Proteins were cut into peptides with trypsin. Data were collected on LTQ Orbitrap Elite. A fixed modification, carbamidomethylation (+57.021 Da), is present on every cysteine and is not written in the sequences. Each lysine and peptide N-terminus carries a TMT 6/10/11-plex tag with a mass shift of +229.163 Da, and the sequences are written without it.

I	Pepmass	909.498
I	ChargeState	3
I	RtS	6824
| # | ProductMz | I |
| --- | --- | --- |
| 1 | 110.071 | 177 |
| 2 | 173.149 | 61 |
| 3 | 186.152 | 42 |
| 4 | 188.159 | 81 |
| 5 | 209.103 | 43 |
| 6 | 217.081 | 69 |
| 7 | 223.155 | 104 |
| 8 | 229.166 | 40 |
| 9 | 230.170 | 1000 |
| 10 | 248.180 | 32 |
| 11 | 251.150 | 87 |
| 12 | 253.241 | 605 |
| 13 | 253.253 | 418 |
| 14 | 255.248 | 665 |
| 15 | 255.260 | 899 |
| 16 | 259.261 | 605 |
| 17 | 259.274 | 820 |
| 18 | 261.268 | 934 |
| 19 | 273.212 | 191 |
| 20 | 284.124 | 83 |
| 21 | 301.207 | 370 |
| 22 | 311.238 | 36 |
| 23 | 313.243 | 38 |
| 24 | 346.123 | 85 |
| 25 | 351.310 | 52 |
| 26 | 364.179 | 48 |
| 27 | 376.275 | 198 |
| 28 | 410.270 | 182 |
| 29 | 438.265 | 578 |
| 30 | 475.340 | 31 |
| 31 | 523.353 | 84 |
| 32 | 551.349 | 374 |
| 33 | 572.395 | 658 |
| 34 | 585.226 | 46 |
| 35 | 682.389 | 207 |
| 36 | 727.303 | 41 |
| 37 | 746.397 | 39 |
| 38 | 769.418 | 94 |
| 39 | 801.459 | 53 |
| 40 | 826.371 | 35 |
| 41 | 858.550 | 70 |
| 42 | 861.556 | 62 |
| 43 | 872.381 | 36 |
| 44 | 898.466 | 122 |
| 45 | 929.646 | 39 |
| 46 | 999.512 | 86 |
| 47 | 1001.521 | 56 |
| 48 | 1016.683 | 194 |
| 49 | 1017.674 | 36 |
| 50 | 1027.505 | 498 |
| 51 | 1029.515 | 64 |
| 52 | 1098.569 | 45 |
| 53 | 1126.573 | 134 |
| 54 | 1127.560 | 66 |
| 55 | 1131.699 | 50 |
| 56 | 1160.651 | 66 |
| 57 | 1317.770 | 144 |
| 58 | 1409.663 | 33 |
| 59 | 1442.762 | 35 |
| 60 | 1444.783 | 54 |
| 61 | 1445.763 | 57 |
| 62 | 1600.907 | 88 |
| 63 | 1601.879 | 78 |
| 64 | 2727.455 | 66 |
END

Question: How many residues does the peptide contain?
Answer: A total of 18 residues.

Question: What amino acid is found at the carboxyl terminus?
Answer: Lysine, K.

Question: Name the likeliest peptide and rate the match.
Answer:
1. AHLMSEEVPADWDSKPVK: secure, 99%

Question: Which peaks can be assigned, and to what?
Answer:
110.071	imm H
230.170	whole tag
273.212	a1
284.124	PAD internal
301.207	b1
346.123	SEE internal
376.275	y1
410.270	a2
438.265	b2
475.340	y2
523.353	a3
551.349	b3
572.395	y3
585.226	PADWD internal
682.389	b4
746.397	WDSK internal
769.418	b5
898.466	b6
929.646	y4
999.512	a7
1016.683	y5
1027.505	b7
1126.573	b8
1600.907	y10